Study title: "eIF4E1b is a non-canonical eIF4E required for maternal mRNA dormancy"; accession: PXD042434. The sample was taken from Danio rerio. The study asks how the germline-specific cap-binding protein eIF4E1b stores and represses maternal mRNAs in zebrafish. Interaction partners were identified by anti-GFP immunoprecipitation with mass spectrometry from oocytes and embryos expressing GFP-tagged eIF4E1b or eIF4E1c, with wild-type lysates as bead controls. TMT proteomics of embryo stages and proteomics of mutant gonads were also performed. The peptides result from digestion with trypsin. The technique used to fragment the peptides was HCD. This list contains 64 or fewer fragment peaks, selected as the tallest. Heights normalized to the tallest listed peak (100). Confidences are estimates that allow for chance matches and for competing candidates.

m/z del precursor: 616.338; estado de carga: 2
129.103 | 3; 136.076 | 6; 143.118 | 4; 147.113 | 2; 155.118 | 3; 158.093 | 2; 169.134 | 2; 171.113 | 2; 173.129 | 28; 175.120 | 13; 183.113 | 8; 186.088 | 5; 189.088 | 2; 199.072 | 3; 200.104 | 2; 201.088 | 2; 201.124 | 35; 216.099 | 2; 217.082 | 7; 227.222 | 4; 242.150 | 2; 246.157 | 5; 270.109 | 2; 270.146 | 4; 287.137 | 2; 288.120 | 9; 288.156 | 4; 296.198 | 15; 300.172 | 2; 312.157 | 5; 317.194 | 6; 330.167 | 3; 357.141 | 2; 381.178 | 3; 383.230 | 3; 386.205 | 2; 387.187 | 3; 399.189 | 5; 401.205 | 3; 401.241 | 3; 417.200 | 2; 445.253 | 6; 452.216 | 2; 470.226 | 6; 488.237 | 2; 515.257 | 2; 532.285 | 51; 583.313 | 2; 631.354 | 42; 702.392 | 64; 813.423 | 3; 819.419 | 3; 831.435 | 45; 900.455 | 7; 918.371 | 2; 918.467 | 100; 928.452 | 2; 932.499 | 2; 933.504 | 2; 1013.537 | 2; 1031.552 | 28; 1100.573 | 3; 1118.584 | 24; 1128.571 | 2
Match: LSLSEAVSQAAR (confident, 99%)
Mods: none; Calculated monoisotopic mass: 1230.6568 Da; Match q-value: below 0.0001; Observed mass: 1230.661 Da; Order taken from the database: none
What each peak is: 143.118 (int AV-CO); 158.093 (y1-NH3); 171.113 (int AV); 173.129 (a2); 175.120 (y1); 183.113 (b2-H2O); 189.088 (int SE-CO); 199.072 (int SE-H2O); 200.104 (int QA); 201.088 (int EA); 201.124 (b2); 216.099 (int SQ); 217.082 (int SE); 246.157 (y2); 270.109 (int SEA-H2O); 270.146 (int SLS-H2O); 287.137 (int SQA); 288.120 (int SEA); 288.156 (int SLS); 296.198 (b3-H2O); 312.157 (int LSE-H2O); 317.194 (y3); 330.167 (int LSE); 383.230 (b4-H2O); 386.205 (int AVSQ); 387.187 (int SEAV); 401.205 (int LSEA); 401.241 (b4); 417.200 (int SLSE); 445.253 (y4); 515.257 (y5-NH3); 532.285 (y5); 583.313 (b6-H2O); 631.354 (y6); 702.392 (y7); 813.423 (y8-H2O); 831.435 (y8); 900.455 (y9-H2O); 918.467 (y9); 1013.537 (y10-H2O); 1031.552 (y10); 1100.573 (y11-H2O); 1118.584 (y11)